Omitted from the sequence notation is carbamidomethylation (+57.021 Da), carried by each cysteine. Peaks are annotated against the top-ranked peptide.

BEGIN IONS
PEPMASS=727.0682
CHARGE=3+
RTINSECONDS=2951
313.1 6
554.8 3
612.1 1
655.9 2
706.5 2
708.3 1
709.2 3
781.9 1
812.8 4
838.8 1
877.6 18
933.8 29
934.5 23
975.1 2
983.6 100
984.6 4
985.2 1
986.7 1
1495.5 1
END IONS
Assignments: 812.8 -> y14++, 877.6 -> y15++, 933.8 -> y16++, 983.6 -> y17++, 313.1 -> b3
Leading candidate: NVVIEEPLEALFIQNSHVK
Est. probability: 0.90
Mods: none
Calculated mass: 2178.1685 Da
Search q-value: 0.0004
Organism: Trichococcus patagoniensis
Observed mass: 2178.183 Da
Order not shown by the fragments: N1-V2, E6-K19

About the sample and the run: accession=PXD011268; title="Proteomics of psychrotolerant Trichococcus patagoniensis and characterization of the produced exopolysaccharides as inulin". Source organism: Trichococcus patagoniensis. The protease here was trypsin. Setup: LTQ Orbitrap, CID. MS2 resolution: low (0.5 m/z tolerance).